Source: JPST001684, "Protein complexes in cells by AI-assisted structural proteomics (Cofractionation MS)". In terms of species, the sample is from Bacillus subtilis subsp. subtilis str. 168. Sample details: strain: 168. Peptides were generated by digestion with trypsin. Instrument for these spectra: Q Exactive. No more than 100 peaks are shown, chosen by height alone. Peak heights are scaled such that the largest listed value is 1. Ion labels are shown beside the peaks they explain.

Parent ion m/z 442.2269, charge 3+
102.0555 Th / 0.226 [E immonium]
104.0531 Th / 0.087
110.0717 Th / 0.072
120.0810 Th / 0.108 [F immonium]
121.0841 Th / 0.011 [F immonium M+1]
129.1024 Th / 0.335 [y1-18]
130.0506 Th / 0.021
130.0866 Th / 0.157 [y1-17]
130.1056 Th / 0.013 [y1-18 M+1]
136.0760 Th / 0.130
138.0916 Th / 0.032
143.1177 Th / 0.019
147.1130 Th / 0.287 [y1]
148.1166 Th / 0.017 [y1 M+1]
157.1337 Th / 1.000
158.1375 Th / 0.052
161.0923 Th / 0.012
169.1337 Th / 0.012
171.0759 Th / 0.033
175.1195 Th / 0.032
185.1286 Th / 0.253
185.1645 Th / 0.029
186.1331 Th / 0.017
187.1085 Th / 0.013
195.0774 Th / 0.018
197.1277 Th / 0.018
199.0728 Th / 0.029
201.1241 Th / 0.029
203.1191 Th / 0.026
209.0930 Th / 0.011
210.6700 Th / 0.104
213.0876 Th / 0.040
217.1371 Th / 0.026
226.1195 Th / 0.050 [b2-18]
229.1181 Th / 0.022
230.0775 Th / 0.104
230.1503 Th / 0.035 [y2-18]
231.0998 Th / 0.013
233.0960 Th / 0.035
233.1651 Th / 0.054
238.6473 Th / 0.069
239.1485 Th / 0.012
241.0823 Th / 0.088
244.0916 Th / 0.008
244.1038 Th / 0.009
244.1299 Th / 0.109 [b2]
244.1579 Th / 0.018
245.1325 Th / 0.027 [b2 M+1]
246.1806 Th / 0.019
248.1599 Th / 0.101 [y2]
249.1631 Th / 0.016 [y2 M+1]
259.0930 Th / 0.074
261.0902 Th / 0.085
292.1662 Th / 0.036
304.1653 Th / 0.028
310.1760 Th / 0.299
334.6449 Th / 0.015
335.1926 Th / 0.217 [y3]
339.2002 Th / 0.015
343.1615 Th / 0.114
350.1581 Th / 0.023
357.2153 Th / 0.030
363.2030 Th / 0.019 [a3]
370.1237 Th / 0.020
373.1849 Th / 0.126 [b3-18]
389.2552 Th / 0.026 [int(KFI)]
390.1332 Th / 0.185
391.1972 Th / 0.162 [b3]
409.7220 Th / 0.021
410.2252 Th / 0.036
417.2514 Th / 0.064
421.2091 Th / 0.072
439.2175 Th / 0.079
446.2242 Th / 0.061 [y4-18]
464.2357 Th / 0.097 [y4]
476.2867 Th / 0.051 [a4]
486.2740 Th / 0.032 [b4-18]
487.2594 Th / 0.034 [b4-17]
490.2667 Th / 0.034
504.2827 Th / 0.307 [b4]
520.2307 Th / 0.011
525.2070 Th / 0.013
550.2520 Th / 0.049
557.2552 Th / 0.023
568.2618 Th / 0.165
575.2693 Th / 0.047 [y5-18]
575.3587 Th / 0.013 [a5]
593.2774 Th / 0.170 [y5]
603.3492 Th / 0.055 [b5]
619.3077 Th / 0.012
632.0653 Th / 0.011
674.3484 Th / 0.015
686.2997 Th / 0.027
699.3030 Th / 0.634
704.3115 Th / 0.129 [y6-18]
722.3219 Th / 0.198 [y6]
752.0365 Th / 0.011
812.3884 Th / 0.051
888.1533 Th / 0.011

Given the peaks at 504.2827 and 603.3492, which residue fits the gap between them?
The separation is 99.0665, consistent with valine (V) at residue mass 99.0684.

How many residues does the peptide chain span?
11 residues long.

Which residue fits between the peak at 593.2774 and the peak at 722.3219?
The two peaks differ by 129.0445; this matches glutamate (E), residue mass 129.0426.

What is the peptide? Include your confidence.
DKFIVEEESTK
Reliability: 99%
Competing matches: -

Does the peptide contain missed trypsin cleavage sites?
The count is 1, after K2.

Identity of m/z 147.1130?
m/z 147.1130 is y1: the last residue (K), charge 1+.

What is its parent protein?
Phosphoenolpyruvate carboxykinase (ATP) (pckA, P54418), residues 60 to 70.

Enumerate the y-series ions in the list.
y1, y2, y3, y4, y5 and y6.